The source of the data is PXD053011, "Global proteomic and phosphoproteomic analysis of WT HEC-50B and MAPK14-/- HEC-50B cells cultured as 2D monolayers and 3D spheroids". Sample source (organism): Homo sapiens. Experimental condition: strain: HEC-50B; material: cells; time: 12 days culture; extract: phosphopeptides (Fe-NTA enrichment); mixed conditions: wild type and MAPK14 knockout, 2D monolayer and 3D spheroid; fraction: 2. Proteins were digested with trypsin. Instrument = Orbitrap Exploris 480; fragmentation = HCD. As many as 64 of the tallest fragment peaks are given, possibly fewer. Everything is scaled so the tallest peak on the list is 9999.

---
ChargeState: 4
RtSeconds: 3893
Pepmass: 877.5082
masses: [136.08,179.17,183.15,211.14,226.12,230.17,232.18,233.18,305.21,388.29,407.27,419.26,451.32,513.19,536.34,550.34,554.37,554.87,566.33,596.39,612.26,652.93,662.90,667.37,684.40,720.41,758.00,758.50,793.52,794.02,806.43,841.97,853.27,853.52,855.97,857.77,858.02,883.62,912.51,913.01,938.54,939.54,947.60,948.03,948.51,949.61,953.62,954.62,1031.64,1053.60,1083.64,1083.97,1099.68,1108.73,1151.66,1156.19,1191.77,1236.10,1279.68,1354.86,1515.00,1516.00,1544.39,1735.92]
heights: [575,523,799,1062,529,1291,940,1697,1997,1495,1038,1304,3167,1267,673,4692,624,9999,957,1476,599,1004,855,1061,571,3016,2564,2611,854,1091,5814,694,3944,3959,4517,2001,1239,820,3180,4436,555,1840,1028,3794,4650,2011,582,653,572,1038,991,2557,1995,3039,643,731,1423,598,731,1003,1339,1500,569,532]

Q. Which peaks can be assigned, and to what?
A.
y1 +K(tmtpro): 451.32
y2 +K(tmtpro): 883.62
y4 +PQ: 1108.73
y4++: 554.87
b1 +(tmtpro)-N: 419.26
b2 +F: 566.33
b3 +T: 667.37
b4 +K(tmtpro): 1099.68
b4++: 550.34
b6++ +PQ: 662.90
b7++ +D: 720.41
b9++ +GD: 806.43
b10++ +V: 855.97
b11++ +I: 912.51
b12++ +A: 948.03
y5-H3PO4: 1191.77
y5-H3PO4++: 596.39
y6-H3PO4++: 652.93
y8-H3PO4: 1515.00
y8-H3PO4++: 758.00
y9-H3PO4++: 793.52
internal PL-CO: 183.15
internal PL: 211.14
internal PQ: 226.12
internal PQDGD: 513.19
internal PQDGDV: 612.26
whole tag: 305.21
y8-H3PO4++ isotope: 758.50
y9-H3PO4++ isotope: 794.02
b11++ isotope: 913.01
y8-H3PO4 isotope: 1516.00

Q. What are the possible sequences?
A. (tmtpro)-NFTK(tmtpro)PQDGDVIAPLIT(ph)PQK(tmtpro)K(tmtpro), 99%

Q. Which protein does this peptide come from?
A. Deoxynucleoside triphosphate triphosphohydrolase SAMHD1 (SAMHD1, Q9Y3Z3), residues 577 to 596.

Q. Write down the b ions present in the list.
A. b1, b2, b3, b4, b6, b7, b9, b10, b11 and b12.

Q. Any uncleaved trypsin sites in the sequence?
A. 1, on the C-terminal side of K19.

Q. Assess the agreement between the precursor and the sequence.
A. The m/z should be 877.5087 in theory, so the error is -0.5 ppm.